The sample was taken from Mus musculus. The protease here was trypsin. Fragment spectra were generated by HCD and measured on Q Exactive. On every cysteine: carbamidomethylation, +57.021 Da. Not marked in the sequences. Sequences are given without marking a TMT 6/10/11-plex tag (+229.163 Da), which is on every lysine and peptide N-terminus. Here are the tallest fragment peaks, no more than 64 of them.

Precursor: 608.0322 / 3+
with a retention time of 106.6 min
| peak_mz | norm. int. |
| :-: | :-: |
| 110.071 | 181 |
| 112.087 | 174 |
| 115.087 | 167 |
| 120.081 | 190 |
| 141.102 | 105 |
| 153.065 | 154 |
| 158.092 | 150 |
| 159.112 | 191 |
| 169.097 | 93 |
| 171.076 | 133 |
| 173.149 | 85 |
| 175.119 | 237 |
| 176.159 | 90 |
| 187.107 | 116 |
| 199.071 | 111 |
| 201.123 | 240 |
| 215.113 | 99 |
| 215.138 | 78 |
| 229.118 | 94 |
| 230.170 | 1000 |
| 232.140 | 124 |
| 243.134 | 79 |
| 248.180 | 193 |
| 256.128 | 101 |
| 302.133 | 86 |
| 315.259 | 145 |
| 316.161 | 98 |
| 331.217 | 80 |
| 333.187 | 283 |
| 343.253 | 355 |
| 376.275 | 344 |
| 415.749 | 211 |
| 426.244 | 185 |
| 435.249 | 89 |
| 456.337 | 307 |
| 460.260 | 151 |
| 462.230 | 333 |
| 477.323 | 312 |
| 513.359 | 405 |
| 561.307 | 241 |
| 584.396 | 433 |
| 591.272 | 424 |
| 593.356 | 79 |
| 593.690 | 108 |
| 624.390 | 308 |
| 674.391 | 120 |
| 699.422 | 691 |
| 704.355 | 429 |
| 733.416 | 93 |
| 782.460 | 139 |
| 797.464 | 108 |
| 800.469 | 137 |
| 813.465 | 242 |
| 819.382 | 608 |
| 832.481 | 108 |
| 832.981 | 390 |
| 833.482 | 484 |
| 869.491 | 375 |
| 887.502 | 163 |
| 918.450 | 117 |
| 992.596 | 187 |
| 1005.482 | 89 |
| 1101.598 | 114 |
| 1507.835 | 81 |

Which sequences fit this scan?
TETIRPASIFTK (99%)

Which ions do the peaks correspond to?
- y1 +K, 376.275
- y2 +T, 477.323
- y3 +F, 624.390
- y7, 992.596
- b1 +T, 331.217
- b2 +E, 460.260
- b3 +T, 561.307
- b4 +I, 674.391
- b5²⁺ +R, 415.749
- b5-NH3, 813.465
- imm. R-NH3, 112.087
- imm. F, 120.081
- tag ion, 230.170

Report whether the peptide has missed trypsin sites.
No.

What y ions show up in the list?
y1, y2, y3 and y7.

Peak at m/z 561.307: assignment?
m/z 561.307 is assigned as b3, that is, the first 3 residues (TET), charge 1+.